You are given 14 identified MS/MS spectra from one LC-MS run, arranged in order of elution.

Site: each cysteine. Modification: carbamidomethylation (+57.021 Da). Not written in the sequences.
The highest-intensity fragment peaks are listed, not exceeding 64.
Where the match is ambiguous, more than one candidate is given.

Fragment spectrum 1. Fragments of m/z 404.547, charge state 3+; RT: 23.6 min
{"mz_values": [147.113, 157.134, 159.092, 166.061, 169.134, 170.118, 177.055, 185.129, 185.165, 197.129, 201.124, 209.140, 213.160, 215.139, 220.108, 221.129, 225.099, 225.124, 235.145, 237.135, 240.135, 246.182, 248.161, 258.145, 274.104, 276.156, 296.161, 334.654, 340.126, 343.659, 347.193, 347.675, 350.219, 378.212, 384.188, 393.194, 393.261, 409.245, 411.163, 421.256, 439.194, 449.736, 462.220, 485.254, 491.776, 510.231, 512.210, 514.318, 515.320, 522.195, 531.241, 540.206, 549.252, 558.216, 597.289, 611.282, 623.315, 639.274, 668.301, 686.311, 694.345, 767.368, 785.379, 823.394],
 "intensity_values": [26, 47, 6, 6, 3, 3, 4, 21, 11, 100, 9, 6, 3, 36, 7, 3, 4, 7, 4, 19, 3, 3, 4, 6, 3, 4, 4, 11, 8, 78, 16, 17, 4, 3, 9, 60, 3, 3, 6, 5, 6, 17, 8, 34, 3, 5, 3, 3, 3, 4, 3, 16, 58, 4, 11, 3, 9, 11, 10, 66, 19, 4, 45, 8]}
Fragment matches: y1 = 147.113; y2 = 276.156; y3 = 347.193; y4 = 462.220; y5 = 549.252; y6 = 686.311; y6++ = 343.659; y7 = 785.379; y7++ = 393.194; y8++ = 449.736; y9++ = 485.254; y2-H2O = 258.145; y5-H2O = 531.241; y6-H2O = 668.301; y6-H2O++ = 334.654; y7-H2O = 767.368; y7-H2O++ = 384.188; b2-H2O = 225.124; b3-H2O = 296.161; b4-H2O = 409.245; a2 = 215.139; internal IA-CO = 157.134; internal IA = 185.129; internal IV-CO = 185.165; internal VH-CO = 209.140; internal IV = 213.160; internal HS = 225.099; internal VH = 237.135; internal SDA = 274.104; internal HSD = 340.126; internal IVH = 350.219; internal HSDA = 411.163; internal AIVH = 421.256; internal VHSD = 439.194
Likeliest peptide: EIAIVHSDAEK, 99%

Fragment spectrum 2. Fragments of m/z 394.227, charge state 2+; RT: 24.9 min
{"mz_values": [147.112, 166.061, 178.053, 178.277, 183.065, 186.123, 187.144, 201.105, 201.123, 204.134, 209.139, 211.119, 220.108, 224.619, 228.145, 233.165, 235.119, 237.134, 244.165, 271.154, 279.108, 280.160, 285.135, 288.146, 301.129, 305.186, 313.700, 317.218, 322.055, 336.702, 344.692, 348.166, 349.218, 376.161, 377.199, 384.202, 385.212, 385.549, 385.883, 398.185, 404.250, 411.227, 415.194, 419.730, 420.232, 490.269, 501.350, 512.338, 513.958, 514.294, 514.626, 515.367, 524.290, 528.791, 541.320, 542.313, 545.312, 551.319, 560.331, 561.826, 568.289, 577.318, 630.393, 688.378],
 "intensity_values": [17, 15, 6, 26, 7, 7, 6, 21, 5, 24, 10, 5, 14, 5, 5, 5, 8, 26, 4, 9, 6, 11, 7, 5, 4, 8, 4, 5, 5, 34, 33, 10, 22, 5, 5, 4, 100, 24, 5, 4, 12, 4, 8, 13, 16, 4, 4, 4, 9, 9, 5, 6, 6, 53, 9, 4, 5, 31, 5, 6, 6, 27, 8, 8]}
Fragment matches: y1 = 147.112; y2 = 204.134; y3 = 317.218; y4 = 404.250; y5 = 551.319; y6 = 688.378; y6++ = 344.692; b2 = 237.134; b3 = 384.202; y2-H2O = 186.123; a2 = 209.139
Likeliest peptide: VHFSIGK, 99%

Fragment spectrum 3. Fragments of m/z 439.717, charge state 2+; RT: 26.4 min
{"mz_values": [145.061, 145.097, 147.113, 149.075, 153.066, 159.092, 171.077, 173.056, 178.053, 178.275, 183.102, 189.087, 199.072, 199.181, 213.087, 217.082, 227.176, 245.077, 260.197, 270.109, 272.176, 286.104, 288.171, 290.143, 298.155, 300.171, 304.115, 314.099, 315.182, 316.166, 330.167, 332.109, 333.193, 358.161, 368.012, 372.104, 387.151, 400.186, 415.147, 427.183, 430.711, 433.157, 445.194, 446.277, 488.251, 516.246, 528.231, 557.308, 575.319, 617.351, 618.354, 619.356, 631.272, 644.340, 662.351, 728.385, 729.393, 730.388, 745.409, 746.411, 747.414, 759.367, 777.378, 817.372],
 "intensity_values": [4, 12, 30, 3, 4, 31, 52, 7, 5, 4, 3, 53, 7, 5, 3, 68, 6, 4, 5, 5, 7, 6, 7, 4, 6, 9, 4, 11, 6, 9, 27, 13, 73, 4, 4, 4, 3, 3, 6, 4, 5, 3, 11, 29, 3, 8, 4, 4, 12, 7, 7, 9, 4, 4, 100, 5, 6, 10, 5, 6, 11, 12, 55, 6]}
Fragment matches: y1 = 147.113; y2 = 333.193; y3 = 446.277; y4 = 575.319; y5 = 662.351; y6 = 777.378; b2 = 217.082; b3 = 304.115; b4 = 433.157; y2-H2O = 315.182; y2-NH3 = 316.166; y4-H2O = 557.308; y5-H2O = 644.340; y6-H2O = 759.367; b2-H2O = 199.072; b3-H2O = 286.104; b4-H2O = 415.147; b5-H2O = 528.231; a2 = 189.087; parent-H2O++ = 430.711; internal LW-CO = 272.176; internal LW = 300.171; internal DSE-H2O = 314.099; internal SEL = 330.167; internal DSE = 332.109; internal DSEL = 445.194; internal SELW = 516.246; imm. W = 159.092
Likeliest peptide: TDSELWK, 99%

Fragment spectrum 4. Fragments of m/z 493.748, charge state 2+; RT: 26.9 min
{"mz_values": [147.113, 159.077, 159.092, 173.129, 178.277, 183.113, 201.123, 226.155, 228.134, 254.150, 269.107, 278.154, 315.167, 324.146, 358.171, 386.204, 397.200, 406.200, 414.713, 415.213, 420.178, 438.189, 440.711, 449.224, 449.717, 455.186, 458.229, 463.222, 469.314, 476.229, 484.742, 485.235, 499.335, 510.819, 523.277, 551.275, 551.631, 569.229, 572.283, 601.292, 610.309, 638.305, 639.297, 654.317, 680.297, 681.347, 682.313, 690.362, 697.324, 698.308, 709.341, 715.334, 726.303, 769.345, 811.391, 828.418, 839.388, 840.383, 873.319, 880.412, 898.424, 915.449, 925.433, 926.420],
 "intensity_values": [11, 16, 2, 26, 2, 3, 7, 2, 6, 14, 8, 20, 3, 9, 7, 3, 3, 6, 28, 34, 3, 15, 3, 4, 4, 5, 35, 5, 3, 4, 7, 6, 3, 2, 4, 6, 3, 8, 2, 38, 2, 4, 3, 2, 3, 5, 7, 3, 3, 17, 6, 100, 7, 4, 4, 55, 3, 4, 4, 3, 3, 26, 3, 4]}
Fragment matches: y1 = 147.113; y2 = 278.154; y3 = 415.213; y4 = 601.292; y5 = 715.334; y5++ = 358.171; y6 = 828.418; y6++ = 414.713; y7 = 915.449; y7++ = 458.229; b2 = 159.077; b4 = 386.204; b5 = 572.283; b6 = 709.341; b7 = 840.383; y3-H2O = 397.200; y5-NH3 = 698.308; y6-NH3 = 811.391; y6-NH3++ = 406.200; y7-NH3 = 898.424; y7-H2O++ = 449.224; y7-NH3++ = 449.717; b3-H2O = 254.150; a6 = 681.347; parent-H2O++ = 484.742; parent-NH3++ = 485.235; internal SL-CO = 173.129; internal SL-H2O = 183.113; internal SL = 201.123; internal LN = 228.134; internal HM = 269.107; internal SLN = 315.167; internal WH = 324.146; internal NWH = 438.189; internal WHM = 455.186; internal LNWH = 551.275; internal NWHM = 569.229; imm. W = 159.092
Likeliest peptide: ASLNWHMK, 99%

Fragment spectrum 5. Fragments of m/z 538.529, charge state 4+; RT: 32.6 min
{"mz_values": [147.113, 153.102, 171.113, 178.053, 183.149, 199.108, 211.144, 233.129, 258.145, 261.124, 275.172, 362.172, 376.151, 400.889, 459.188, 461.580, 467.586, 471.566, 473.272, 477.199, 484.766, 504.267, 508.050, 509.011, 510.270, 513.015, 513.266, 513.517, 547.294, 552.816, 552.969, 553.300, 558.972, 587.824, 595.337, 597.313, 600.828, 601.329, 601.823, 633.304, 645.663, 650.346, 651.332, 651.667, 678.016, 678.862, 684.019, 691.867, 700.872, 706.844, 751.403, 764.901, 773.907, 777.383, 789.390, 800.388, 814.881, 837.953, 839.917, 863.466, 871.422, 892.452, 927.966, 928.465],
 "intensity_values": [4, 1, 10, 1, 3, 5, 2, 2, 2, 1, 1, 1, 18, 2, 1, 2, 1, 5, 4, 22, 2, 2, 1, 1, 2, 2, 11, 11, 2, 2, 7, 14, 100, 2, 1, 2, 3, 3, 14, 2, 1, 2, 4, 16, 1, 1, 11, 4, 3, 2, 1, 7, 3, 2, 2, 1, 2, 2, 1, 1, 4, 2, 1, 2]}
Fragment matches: y1 = 147.113; y2 = 275.172; y4 = 473.272; y10++ = 552.816; y14++ = 837.953; y14+++ = 558.972; y15+++ = 597.313; y16+++ = 651.667; y17+++ = 684.019; y17++++ = 513.266; b2 = 199.108; b3 = 362.172; b4 = 477.199; b14++ = 839.917; y2-NH3 = 258.145; b4-H2O = 459.188; a2 = 171.113; internal PY-CO = 233.129; internal PY = 261.124; internal PYD = 376.151; y17++++ iso1 = 513.517
Likeliest peptide: TPYDPRWMLAGRPHPTQK, 90%

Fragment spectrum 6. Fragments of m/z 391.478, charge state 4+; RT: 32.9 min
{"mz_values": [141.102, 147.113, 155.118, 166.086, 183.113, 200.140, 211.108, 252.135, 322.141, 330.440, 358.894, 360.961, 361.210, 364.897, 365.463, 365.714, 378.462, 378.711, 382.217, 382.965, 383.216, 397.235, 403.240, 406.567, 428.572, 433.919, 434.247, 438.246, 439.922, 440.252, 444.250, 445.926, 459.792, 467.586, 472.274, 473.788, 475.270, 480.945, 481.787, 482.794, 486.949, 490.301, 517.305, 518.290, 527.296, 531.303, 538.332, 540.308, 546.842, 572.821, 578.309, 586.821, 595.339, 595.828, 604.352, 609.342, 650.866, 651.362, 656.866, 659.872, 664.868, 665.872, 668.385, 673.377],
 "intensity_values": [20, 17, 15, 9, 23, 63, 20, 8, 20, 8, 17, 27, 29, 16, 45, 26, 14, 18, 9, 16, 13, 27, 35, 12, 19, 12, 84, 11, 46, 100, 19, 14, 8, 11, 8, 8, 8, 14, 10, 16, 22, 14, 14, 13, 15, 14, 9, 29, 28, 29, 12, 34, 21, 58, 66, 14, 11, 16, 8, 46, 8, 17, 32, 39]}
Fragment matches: y1 = 147.113; y8++ = 490.301; y9++ = 546.842; y9+++ = 364.897; y10++ = 604.352; y10+++ = 403.240; y11++ = 668.385; y11+++ = 445.926; y8-NH3++ = 481.787; y9-NH3++ = 538.332; y11-NH3++ = 659.872; b2-NH3 = 211.108; a2 = 200.140
Likeliest peptide: NLQDLVRGIRNHK, 90%

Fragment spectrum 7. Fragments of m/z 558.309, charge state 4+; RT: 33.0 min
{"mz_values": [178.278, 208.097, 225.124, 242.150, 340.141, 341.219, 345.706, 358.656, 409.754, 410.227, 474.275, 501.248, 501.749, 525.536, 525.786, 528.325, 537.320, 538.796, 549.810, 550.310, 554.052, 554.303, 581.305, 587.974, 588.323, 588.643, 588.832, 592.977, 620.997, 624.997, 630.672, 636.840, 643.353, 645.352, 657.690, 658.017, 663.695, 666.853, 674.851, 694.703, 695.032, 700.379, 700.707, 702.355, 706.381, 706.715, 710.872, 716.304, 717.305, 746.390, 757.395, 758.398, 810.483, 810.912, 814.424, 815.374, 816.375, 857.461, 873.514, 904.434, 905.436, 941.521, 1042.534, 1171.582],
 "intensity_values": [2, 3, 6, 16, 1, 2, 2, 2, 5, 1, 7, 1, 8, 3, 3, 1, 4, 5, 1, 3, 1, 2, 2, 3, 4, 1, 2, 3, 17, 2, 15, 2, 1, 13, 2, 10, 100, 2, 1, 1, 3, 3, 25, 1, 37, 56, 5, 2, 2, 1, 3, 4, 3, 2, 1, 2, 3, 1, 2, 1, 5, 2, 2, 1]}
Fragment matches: y6++ = 409.754; y7++ = 474.275; y8++ = 538.796; y10++ = 645.352; y11++ = 710.872; y12++ = 746.390; y13++ = 810.912; y14+++ = 592.977; y15+++ = 630.672; y16+++ = 663.695; y17+++ = 706.381; b2 = 242.150; b3 = 341.219; b7 = 810.483; b8 = 941.521; y10-NH3++ = 636.840; y11-NH3++ = 702.355; b2-NH3 = 225.124; parent-NH3++++ = 554.052; parent-NH3++++ iso1 = 554.303; y17+++ iso1 = 706.715
Likeliest peptide: LQVLREAMNVEEPVRRYK, 99%

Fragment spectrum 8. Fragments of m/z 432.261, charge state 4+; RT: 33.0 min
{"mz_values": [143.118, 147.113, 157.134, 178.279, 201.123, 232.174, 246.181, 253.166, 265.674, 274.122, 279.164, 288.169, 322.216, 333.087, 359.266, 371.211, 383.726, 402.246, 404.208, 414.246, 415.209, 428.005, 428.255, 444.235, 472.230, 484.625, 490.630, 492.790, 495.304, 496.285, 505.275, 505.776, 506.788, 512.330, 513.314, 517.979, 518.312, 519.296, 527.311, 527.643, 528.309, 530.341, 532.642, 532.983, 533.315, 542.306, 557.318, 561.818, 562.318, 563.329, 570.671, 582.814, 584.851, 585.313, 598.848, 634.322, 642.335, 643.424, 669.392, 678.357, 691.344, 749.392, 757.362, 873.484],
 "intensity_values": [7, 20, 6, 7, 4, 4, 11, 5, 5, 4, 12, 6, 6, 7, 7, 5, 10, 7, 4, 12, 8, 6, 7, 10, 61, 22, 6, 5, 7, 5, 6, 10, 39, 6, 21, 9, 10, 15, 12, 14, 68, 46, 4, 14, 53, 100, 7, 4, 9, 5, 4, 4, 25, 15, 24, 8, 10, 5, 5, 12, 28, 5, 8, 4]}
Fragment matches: y1 = 147.113; y4 = 530.341; y4++ = 265.674; y5 = 643.424; y5++ = 322.216; b4 = 585.313; b5++ = 371.211; b8++ = 506.788; b9++ = 542.306; b10++ = 598.848; b12+++ = 484.625; b13+++ = 527.311; y3-NH3 = 414.246; y4-H2O = 512.330; y4-NH3 = 513.314; b2-NH3 = 253.166; a4 = 557.318; parent-NH3++++ = 428.005; internal RWE = 472.230; parent-NH3++++ iso1 = 428.255; b13+++ iso1 = 527.643
Likeliest peptide: LRWERTLGAIVRQK, 99%

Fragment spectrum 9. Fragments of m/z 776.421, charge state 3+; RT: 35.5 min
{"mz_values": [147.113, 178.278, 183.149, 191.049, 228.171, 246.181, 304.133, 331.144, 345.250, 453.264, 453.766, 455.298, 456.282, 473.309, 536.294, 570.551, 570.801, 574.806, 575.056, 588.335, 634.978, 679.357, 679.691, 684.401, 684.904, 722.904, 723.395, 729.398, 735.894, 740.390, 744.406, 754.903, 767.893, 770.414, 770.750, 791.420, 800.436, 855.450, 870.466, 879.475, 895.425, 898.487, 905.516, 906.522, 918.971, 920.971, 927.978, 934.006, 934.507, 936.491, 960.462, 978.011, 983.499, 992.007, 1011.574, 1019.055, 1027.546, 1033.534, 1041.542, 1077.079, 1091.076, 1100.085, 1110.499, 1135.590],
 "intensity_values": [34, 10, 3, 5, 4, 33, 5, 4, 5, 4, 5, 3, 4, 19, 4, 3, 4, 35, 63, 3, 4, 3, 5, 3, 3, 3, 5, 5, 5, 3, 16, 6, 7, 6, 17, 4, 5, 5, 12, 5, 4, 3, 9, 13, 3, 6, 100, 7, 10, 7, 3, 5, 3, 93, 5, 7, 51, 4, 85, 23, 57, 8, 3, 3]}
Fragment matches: y1 = 147.113; y2 = 246.181; y3 = 345.250; y4 = 473.309; y5 = 588.335; y8 = 960.462; y14++ = 800.436; b4 = 331.144; b10 = 898.487; b11 = 1011.574; b14++ = 684.401; b17++ = 870.466; b18++ = 927.978; b19++ = 992.007; b20++ = 1041.542; b21++ = 1091.076; y2-H2O = 228.171; y4-H2O = 455.298; y4-NH3 = 456.282; y17-NH3++ = 934.006; y19-NH3++ = 1019.055; b18-H2O++ = 918.971; b19-NH3++ = 983.499; parent-H2O+++ = 770.414; parent-NH3+++ = 770.750; b14++ iso1 = 684.904; y17-NH3++ iso1 = 934.507
Likeliest peptide: AAMGLGARGLLLSRENEDQVVK, 90%

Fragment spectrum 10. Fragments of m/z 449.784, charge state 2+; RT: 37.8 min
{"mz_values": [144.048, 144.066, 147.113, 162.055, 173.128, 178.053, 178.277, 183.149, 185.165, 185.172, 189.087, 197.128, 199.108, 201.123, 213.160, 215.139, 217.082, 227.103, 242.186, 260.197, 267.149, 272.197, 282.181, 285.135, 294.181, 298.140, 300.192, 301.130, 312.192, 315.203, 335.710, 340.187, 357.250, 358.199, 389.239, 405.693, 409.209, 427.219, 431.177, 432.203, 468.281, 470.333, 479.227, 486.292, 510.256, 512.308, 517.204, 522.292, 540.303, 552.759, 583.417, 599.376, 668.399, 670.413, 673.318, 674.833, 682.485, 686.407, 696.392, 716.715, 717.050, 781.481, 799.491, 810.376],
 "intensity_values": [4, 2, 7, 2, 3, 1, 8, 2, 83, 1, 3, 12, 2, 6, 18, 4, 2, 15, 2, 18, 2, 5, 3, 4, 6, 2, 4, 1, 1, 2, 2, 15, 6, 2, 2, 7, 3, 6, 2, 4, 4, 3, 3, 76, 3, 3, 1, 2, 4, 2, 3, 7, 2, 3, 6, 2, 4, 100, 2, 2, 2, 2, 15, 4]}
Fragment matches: y1 = 147.113; y2 = 260.197; y3 = 389.239; y4 = 486.292; y5 = 599.376; y6 = 686.407; y7 = 799.491; b2 = 213.160; b3 = 300.192; y2-H2O = 242.186; y4-H2O = 468.281; y6-H2O = 668.399; y7-H2O = 781.481; b3-H2O = 282.181; a2 = 185.165; a3 = 272.197; internal IS-CO = 173.128; internal PE-CO = 199.108; internal IS = 201.123; internal PE = 227.103; internal LPE = 340.187; internal SLPE = 427.219
Likeliest peptide: VISLPELK, 99%

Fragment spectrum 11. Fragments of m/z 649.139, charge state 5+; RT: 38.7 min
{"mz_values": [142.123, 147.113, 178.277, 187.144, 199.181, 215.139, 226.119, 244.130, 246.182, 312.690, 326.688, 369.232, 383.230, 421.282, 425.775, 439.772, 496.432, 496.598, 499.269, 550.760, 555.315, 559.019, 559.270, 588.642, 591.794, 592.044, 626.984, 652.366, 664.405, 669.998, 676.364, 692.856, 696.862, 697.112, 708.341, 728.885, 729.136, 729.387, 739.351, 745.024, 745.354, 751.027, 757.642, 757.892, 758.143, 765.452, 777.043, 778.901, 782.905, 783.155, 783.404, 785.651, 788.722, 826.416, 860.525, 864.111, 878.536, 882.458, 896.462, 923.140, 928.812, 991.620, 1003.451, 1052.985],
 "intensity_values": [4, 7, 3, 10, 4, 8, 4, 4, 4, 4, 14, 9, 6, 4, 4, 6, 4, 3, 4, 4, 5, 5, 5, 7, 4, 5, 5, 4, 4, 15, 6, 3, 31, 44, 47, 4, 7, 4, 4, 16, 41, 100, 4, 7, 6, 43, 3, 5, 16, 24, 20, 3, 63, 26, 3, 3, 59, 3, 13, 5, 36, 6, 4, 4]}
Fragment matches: y1 = 147.113; y2 = 246.182; y6 = 676.364; y15++ = 882.458; y15+++ = 588.642; y16+++ = 626.984; y17+++ = 669.998; y18+++ = 708.341; y19+++ = 751.027; y20+++ = 788.722; y21+++ = 826.416; y22+++ = 864.111; y23+++ = 896.462; y24+++ = 928.812; b2 = 215.139; b5 = 555.315; b6 = 652.366; b6++ = 326.688; b7 = 765.452; b7++ = 383.230; b8 = 878.536; b8++ = 439.772; b9 = 991.620; b14++ = 783.404; b8-H2O = 860.525; a2 = 187.144; internal DK = 244.130; internal PPLL = 421.282
Likeliest peptide: LTDKPPLLIQDEDSTRIERVMDNNTTVK, 99%

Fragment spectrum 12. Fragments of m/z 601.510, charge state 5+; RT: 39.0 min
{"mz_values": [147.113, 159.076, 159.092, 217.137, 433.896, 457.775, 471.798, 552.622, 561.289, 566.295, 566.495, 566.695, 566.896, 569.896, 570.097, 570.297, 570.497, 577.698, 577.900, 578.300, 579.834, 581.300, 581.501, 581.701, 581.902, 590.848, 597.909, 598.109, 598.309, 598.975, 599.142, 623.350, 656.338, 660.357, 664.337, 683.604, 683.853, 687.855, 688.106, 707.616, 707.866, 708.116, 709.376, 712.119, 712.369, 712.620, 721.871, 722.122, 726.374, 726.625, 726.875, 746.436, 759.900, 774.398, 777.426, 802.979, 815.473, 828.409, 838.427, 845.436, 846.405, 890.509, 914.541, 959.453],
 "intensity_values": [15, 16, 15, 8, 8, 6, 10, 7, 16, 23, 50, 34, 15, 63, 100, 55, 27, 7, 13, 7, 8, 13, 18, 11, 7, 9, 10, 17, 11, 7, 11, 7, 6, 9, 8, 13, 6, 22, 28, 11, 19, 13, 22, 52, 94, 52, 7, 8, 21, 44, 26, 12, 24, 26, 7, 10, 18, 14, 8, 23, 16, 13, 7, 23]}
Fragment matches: y1 = 147.113; y7++ = 471.798; y10++ = 623.350; y12++ = 709.376; y13++ = 759.900; y14+++ = 552.622; y24^5 = 569.896; y25^5 = 581.300; b2 = 159.076; parent-H2O^5 = 597.909; parent-NH3^5 = 598.109; imm. W = 159.092; y24^5 iso1 = 570.097; y24^5 iso2 = 570.297; y24^5 iso3 = 570.497; y25^5 iso1 = 581.501; y25^5 iso2 = 581.701; y25^5 iso3 = 581.902; parent-NH3^5 iso1 = 598.309
Likeliest peptide: TGPGEHLRNSLWHTGDTSDQVRLLWK, 90%

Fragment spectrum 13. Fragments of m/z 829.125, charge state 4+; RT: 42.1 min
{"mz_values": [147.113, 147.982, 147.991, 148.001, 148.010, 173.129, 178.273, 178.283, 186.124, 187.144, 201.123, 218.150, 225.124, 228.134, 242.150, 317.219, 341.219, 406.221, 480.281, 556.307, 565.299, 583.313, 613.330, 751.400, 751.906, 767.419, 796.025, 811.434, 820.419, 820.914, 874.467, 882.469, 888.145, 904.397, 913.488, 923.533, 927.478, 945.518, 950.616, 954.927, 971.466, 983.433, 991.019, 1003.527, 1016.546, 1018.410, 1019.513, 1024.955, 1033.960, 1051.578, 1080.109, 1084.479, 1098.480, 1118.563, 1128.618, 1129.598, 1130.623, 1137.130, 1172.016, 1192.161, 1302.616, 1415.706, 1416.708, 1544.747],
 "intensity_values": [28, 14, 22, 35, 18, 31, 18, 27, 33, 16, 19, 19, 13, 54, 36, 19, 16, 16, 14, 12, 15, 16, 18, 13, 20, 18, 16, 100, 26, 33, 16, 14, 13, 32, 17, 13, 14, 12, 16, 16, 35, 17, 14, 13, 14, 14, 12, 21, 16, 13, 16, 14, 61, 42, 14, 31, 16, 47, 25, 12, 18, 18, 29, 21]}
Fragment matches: y1 = 147.113; y4 = 480.281; y7 = 811.434; y7++ = 406.221; y8 = 971.466; b9 = 1018.410; b15++ = 904.397; b16++ = 954.927; b17++ = 983.433; b18++ = 1033.960; b19++ = 1098.480; b20++ = 1172.016; b18-H2O++ = 1024.955
Likeliest peptide: RAESSDEENLPRMYETGTEFCPYASFVK, 90%

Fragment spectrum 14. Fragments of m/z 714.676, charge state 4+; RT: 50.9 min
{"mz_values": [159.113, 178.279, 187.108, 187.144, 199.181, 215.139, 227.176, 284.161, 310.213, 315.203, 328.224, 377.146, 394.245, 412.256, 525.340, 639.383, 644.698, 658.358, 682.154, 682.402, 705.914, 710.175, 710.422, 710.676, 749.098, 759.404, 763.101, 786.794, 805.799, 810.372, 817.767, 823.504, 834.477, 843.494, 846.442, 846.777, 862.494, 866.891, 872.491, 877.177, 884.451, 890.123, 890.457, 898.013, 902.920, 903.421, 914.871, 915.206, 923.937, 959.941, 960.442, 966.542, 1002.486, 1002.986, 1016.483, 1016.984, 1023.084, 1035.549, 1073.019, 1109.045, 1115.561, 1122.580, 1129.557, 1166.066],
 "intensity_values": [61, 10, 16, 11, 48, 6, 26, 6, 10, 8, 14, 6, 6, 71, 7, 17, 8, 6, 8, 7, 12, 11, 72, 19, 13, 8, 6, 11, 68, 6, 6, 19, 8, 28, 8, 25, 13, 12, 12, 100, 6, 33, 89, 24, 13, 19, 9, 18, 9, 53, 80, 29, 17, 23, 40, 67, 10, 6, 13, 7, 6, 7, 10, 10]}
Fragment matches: y12++ = 705.914; y15++ = 862.494; y16++ = 898.013; y17++ = 966.542; y17+++ = 644.698; y18++ = 1023.084; y20+++ = 749.098; y21+++ = 786.794; y22+++ = 805.799; y23+++ = 843.494; y24+++ = 877.177; y25+++ = 914.871; b2 = 227.176; b3 = 328.224; b3-H2O = 310.213; a2 = 199.181; parent-H2O++++ = 710.175; parent-NH3++++ = 710.422; parent-NH3++++ iso1 = 710.676; y25+++ iso1 = 915.206
Likeliest peptide: LLTLGLSLLHADVVPNATIRNVLREK, 90%

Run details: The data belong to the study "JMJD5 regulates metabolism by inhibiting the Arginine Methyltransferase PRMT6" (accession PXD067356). Species listed for the study: Homo sapiens and Mus musculus. Experimental condition: genotype: JMJD5 catalytically dead mutant. Peptides were produced with trypsin as the protease. Fragment spectra were generated by HCD and measured on Orbitrap Fusion Lumos.